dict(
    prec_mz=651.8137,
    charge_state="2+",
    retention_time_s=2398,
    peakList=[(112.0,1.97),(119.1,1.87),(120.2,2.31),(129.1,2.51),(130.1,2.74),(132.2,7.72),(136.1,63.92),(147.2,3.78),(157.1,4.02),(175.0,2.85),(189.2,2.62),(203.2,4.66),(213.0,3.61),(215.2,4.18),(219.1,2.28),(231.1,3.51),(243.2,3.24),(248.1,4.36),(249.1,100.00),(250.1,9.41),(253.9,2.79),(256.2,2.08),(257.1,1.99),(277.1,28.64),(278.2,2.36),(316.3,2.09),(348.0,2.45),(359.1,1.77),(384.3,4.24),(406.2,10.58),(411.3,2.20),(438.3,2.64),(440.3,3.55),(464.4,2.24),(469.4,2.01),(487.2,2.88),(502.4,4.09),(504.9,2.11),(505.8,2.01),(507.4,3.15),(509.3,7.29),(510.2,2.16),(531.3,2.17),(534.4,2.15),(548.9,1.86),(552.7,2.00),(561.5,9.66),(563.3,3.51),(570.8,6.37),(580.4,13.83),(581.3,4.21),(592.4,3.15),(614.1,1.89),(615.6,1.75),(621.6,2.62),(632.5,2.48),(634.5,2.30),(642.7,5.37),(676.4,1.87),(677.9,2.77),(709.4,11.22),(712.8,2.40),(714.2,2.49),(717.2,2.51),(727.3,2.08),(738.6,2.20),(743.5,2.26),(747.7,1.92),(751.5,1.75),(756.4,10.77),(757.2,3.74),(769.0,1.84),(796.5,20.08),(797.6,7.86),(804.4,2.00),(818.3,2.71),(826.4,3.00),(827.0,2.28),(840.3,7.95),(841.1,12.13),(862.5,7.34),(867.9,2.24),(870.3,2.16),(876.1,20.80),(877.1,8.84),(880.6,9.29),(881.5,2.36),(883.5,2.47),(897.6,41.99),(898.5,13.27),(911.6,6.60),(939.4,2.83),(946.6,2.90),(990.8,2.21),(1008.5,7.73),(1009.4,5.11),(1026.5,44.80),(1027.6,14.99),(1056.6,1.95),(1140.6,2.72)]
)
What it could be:
1) YLETSEANFTK - firm, 99%
Formula: C58H87N13O21
Theoretical neutral mass: 1301.6139 Da
Explained intensity: 51%
Bonds covered: 8 of 10
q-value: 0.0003
Protein's organism: Methylorubrum extorquens
Observed mass: 1301.613 Da
Order not shown by the fragments: Y1-L2, N8-F9
Peak annotations: imm(F) 120.2; y1-H2O 129.1; y1-NH3 130.1; y1 147.2; y2 248.1; a2 249.1; b2 277.1; b3 406.2; y4 509.3; y4 M+1 510.2; y10-H2O++ 561.5; y5-NH3 563.3; y5 580.4; y5 M+1 581.3; y6 709.4; y7 796.5; y7 M+1 797.6; y8 897.6; y8 M+1 898.5; y9-H2O 1008.5; y9 1026.5; y9 M+1 1027.6

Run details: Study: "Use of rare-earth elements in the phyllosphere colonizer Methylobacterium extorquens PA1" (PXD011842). Origin (species): Methylorubrum extorquens PA1. Recorded for this sample: strain: PA1; material: bacterial cells. For digestion, trypsin was used. For these measurements the instrument was Orbitrap Fusion and fragmentation was done by HCD. Fragment masses are of low resolution, good to about 0.5 m/z.